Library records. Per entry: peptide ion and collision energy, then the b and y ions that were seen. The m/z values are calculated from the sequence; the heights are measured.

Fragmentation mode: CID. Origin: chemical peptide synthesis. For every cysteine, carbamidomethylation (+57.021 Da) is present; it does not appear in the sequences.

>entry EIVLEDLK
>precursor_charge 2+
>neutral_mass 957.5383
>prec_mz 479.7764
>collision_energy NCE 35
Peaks
147.113 [3] y1
243.134 [13] b2
260.197 [10] y2
342.202 [8] b3
358.713 [34] y6 2+
375.224 [74] y3
455.286 [1] b4
504.266 [100] y4
617.350 [80] y5
699.356 [4] b6
716.419 [34] y6

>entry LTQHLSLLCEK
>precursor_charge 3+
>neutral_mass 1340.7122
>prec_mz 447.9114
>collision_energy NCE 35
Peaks
215.139 [13] b2
275.139 [4] y4 2+
297.174 [4] b5 2+
331.681 [12] y5 2+
340.690 [7] b6 2+
375.197 [2] y6 2+
397.232 [6] b7 2+
431.739 [5] y7 2+
436.186 [42] y3
480.257 [7] b4
500.268 [9] y8 2+
549.270 [22] y4
564.298 [57] y9 2+
593.341 [2] b5
598.311 [2] b10 2+
614.821 [100] y10 2+
662.354 [14] y5
680.373 [5] b6
749.386 [11] y6
793.457 [3] b7
862.470 [3] y7

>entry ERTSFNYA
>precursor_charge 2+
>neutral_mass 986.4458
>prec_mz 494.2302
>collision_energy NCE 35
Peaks
253.118 [16] y2
286.151 [3] b2
367.161 [4] y3
368.175 [4] b6 2+
449.706 [100] b7 2+
474.231 [2] b4
514.230 [1] y4
621.299 [7] b5
702.309 [3] y6
735.342 [22] b6
898.405 [5] b7

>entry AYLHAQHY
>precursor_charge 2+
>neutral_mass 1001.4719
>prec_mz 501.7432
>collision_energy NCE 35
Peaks
182.081 [7] y1
235.108 [40] b2
319.140 [32] y2
328.151 [41] y5 2+
348.192 [9] b3
384.693 [100] y6 2+
411.206 [92] b7 2+
447.199 [10] y3
466.225 [22] y7 2+
485.251 [31] b4
518.236 [50] y4
556.288 [17] b5
655.295 [86] y5
684.346 [20] b6
768.379 [45] y6
821.405 [17] b7

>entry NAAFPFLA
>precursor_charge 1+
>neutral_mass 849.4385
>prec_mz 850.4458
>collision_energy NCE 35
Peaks
350.207 [1] y3
404.193 [5] b4
447.260 [100] y4
501.246 [2] b5
594.329 [29] y5
648.314 [10] b6
665.366 [9] y6
736.403 [1] y7
761.398 [62] b7

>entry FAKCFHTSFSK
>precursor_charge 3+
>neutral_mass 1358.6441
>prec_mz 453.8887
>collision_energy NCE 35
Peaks
147.113 [4] y1
191.110 [22] y3 2+
219.113 [15] b2
353.680 [7] y6 2+
381.213 [11] y3
396.187 [37] b6 2+
427.214 [4] y7 2+
446.710 [7] b7 2+
468.245 [11] y4
507.238 [30] b4
563.761 [11] b9 2+
569.293 [44] y5
571.277 [70] y9 2+
607.277 [100] b10 2+
706.352 [4] y6
1013.451 [7] y8

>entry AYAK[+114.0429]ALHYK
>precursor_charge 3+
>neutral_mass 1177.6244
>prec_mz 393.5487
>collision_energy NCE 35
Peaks
235.108 [9] b2
306.145 [1] b3
310.176 [2] y2
437.251 [6] y6 2+
447.235 [2] y3
472.769 [100] y7 2+
554.301 [10] y8 2+
560.319 [1] y4
631.356 [2] y5

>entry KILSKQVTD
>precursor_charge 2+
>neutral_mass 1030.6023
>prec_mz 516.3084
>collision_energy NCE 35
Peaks
235.092 [24] y2
242.186 [13] b2
334.161 [4] y3
355.270 [17] b3
395.719 [2] y7 2+
399.266 [8] b7 2+
442.302 [14] b4
449.790 [40] b8 2+
452.261 [6] y8 2+
462.219 [6] y4
570.397 [13] b5
590.314 [11] y5
677.346 [38] y6
698.456 [7] b6
790.430 [100] y7
797.524 [31] b7
898.572 [1] b8
903.515 [58] y8

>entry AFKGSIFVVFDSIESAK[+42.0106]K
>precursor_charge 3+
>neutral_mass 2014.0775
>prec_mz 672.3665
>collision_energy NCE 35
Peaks
219.113 [1] b2
317.218 [11] y2
347.208 [3] b3
388.255 [15] y3
402.727 [2] y7 2+
425.745 [10] b8 2+
460.240 [2] y8 2+
475.287 [75] y4
533.774 [15] y9 2+
548.813 [12] b10 2+
583.309 [8] y10 2+
604.330 [67] y5
606.327 [20] b11 2+
632.843 [5] y11 2+
649.843 [22] b12 2+
706.385 [17] b13 2+
717.414 [14] y6
751.414 [8] b7
762.919 [2] y13 2+
770.906 [60] b14 2+
804.446 [17] y7
806.435 [3] y14 2+
814.422 [19] b15 2+
834.946 [2] y15 2+
849.940 [5] b16 2+
850.482 [30] b8
919.473 [20] y8
934.993 [100] b17 2+
949.551 [18] b9
1066.542 [16] y9
1096.619 [2] b10
1165.610 [3] y10
1211.646 [1] b11
1298.678 [1] b12

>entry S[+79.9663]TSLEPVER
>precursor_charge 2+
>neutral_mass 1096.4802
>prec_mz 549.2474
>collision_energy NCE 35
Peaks
250.645 [2] y4 2+
269.053 [3] b2
356.085 [7] b3
403.230 [1] y3
469.169 [3] b4
500.283 [100] y4
598.212 [7] b5
629.325 [12] y5
742.409 [3] y6
829.441 [3] y7

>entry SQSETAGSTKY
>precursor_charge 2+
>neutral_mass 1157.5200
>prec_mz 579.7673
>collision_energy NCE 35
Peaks
182.081 [19] y1
216.098 [35] b2
303.130 [5] b3
310.176 [14] y2
411.224 [19] y3
428.706 [3] y8 2+
432.173 [14] b4
489.230 [65] b10 2+
498.256 [30] y4
533.220 [27] b5
536.251 [5] y10 2+
555.277 [51] y5
604.257 [16] b6
626.314 [19] y6
661.279 [5] b7
727.362 [24] y7
748.311 [11] b8
849.358 [19] b9
856.405 [16] y8
943.437 [100] y9
977.453 [46] b10

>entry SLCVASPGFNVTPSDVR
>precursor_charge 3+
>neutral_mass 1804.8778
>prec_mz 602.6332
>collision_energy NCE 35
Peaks
175.119 [2] y1
201.123 [2] b2
274.187 [15] y2
287.153 [13] y5 2+
337.677 [14] y6 2+
361.154 [6] b3
387.211 [2] y7 2+
389.214 [2] y3
444.233 [4] y8 2+
460.222 [9] b4
476.246 [3] y4
531.260 [14] b5
546.278 [18] y10 2+
573.299 [100] y5
594.804 [13] y11 2+
618.292 [6] b6
638.320 [16] y12 2+
673.839 [12] y13 2+
674.347 [62] y6
715.344 [4] b7
723.373 [9] y14 2+
772.366 [7] b8
773.415 [8] y7
803.388 [13] y15 2+
887.458 [2] y8
919.434 [2] b9
1033.477 [4] b10
1034.526 [1] y9
1091.548 [1] y10
1132.546 [4] b11
1233.593 [4] b12

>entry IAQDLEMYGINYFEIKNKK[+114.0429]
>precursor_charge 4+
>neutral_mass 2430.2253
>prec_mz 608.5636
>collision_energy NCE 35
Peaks
261.156 [1] y1
313.187 [2] b3
316.198 [1] y4 2+
372.740 [1] y5 2+
428.214 [6] b4
433.235 [2] y9 3+
437.261 [5] y6 2+
470.930 [11] y10 3+
489.937 [14] y11 3+
503.294 [2] y3
510.795 [11] y7 2+
541.298 [6] b5
544.291 [63] y12 3+
587.971 [50] y13 3+
592.327 [8] y8 2+
631.389 [3] y4
649.349 [38] y9 2+
668.680 [2] y15 3+
670.341 [33] b6
724.366 [1] b18 3+
734.401 [100] y11 2+
744.473 [3] y5
749.709 [5] y17 3+
773.388 [7] y18 3+
801.381 [44] b7
815.933 [39] y12 2+
873.515 [1] y6
881.453 [29] y13 2+
945.975 [1] y14 2+
964.444 [4] b8
1021.466 [8] b9

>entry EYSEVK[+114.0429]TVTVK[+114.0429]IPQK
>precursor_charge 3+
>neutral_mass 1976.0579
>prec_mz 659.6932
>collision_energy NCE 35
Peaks
243.158 [7] y4 2+
275.171 [10] y2
293.113 [5] b2
364.227 [19] y5 2+
372.224 [91] y3
380.145 [1] b3
413.761 [28] y6 2+
464.285 [62] y7 2+
476.225 [3] b7 2+
485.308 [57] y4
509.188 [5] b4
513.819 [15] y8 2+
525.759 [14] b8 2+
564.343 [32] y9 2+
576.283 [11] b9 2+
608.256 [26] b5
625.817 [11] b10 2+
685.412 [66] y10 2+
727.446 [91] y5
734.946 [47] y11 2+
746.886 [11] b11 2+
799.467 [21] y12 2+
803.428 [24] b12 2+
826.515 [38] y6
842.983 [95] y13 2+
850.394 [6] b6
851.954 [5] b13 2+
915.983 [26] b14 2+
927.562 [100] y7
951.442 [4] b7
1026.631 [9] y8
1050.510 [8] b8
1151.558 [2] b9
1250.626 [1] b10